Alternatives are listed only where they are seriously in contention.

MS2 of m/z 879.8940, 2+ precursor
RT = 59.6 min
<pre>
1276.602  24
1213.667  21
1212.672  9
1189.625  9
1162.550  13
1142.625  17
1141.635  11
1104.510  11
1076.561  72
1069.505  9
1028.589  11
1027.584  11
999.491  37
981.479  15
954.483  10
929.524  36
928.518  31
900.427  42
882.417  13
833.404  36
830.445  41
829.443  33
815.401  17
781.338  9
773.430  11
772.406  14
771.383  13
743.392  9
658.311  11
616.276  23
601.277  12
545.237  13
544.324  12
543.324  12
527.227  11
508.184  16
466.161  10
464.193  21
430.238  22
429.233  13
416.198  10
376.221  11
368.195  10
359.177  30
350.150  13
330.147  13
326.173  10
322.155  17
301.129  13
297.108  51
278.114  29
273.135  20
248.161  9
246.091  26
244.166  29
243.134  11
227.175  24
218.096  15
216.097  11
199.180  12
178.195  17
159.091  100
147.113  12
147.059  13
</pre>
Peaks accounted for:
a1	147.06
W immonium	159.09
a2	218.10
b2	246.09
y2	297.11
b3	359.18
b4	416.20
int. YNW	464.19
b6	601.28
a8	743.39
b8	771.38
b9-H2O	882.42
b9	900.43
b10-H2O	981.48
b10	999.49
b11	1162.55
b12	1276.60
Best match: C(pam)ALGGQGLEVYNWYD, probability 0.70; else anything else, probability 0.30
Observed mass: 1757.773 Da

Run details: The specimen is from Homo sapiens. Conditions of this sample: strain: HEK-293T; material: cells; genotype: Flag empty vector; treatment: anti-Flag immunoprecipitation; time: 48 h after transfection; extract: Flag M2-agarose pull-down, SDS-PAGE. The protease used was trypsin. Instrument: Orbitrap Fusion Lumos, HCD.